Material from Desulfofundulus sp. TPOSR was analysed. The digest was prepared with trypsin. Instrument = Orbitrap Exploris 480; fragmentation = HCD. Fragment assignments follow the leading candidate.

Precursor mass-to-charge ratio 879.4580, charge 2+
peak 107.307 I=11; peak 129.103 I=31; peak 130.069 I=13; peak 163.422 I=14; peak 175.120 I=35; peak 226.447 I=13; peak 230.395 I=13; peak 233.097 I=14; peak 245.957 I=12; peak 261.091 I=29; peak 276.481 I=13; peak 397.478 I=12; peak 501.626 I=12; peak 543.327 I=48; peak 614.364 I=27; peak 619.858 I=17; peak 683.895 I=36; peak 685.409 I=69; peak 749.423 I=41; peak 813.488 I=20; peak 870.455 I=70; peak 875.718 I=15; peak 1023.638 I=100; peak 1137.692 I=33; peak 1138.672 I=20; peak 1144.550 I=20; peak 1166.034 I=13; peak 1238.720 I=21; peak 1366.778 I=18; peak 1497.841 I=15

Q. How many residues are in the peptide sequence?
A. It contains 17 residues.

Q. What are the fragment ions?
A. y1 175.12; a2 233.10; b2 261.09; y5 543.33; y6 614.36; y12++ 619.86; y14++ 683.90; y7 685.41; y15++ 749.42; y8 813.49; parent-H2O++ 870.46; y10 1023.64; y11 1137.69; b11 1144.55; y12 1238.72; y14 1366.78; y15 1497.84

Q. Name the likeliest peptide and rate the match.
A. EMMGATNPLKAAPGTIR
Confidence in the match: near certain

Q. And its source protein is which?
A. Nucleoside diphosphate kinase (ndk, A0A6N7IT85, Desulfofundulus thermobenzoicus), residues 86 to 102 (other genes whose proteins hold it: 1).

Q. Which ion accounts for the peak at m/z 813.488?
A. mz=813.488; ion=y8; description=the last 8 residues (KAAPGTIR), charge 1+

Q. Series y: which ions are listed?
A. y1, y5, y6, y7, y8, y10, y11, y12, y14 and y15.